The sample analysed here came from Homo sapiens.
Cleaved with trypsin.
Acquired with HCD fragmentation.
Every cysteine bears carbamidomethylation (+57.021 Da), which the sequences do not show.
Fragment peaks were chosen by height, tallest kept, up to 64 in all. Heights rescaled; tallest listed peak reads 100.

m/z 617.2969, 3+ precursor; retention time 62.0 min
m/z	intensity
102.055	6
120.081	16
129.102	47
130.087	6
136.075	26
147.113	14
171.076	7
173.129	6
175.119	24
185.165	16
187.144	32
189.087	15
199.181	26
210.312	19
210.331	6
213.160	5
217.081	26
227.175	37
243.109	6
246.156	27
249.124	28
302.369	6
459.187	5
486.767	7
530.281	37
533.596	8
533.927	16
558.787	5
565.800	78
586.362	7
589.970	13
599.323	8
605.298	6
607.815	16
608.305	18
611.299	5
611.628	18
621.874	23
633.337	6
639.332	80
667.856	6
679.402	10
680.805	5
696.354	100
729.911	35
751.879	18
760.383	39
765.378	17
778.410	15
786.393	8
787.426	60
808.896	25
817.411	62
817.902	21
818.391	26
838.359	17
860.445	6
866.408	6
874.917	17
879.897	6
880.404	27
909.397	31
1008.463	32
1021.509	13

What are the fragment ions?
mz,ion
175.119,y1
246.156,y2
486.767,y8^2
530.281,y9^2
565.800,y10^2
639.332,y11^2
696.354,y12^2
760.383,y13^2
817.411,y14^2
874.917,y15^2
217.081,b2
459.187,b4
808.896,y14-NH3^2
866.408,y15-NH3^2
189.087,a2
611.299,prec-H2O^3
611.628,prec-NH3^3
243.109,int NQ
102.055,immonium E
120.081,immonium F

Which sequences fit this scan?
TDNQNFASQLREAEAR, 99%

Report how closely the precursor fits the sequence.
The computed m/z is 617.2978; the error is therefore -1.4 ppm.

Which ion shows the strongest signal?
m/z 696.354 = y12^2; the last 12 residues (NFASQLREAEAR), charge 2+.

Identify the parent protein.
Myotonin-protein kinase (DMPK, Q09013), residues 494 to 509.

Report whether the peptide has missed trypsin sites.
Missed sites: 1, after R11.